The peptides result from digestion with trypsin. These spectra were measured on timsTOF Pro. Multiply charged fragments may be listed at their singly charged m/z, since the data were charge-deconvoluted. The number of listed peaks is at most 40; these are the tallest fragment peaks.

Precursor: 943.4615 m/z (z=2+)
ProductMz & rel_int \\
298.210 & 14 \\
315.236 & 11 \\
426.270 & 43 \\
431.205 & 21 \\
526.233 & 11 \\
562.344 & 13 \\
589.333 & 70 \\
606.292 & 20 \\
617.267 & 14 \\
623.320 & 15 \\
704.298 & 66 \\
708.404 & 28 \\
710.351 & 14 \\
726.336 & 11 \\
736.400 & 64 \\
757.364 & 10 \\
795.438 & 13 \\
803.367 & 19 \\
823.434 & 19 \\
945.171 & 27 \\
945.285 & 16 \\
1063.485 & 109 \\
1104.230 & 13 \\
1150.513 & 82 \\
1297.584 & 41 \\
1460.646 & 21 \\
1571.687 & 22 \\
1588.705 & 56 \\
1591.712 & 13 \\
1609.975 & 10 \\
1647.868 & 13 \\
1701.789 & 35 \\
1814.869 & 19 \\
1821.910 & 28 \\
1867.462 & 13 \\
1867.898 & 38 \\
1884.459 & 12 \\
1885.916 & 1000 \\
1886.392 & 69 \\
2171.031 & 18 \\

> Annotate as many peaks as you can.
b3 298.21
b4 426.27
y3 431.21
b5 589.33
y5 617.27
y6 704.30
a6 708.40
b6 736.40
a7 795.44
y7 803.37
b7 823.43
y9 1063.49
y10 1150.51
y11 1297.58
y12 1460.65
y13-NH3 1571.69
y13 1588.71
y14 1701.79
y15 1814.87
parent 1885.92

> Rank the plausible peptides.
* ALIQYFSPYVSADM(ox)HK (prob. 99%)

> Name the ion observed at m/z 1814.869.
m/z 1814.869 represents y15, namely the last 15 residues (LIQYFSPYVSADMHK), charge 1+.

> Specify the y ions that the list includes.
y3, y5, y6, y7, y9, y10, y11, y12, y13, y14 and y15.

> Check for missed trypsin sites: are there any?
Zero missed sites.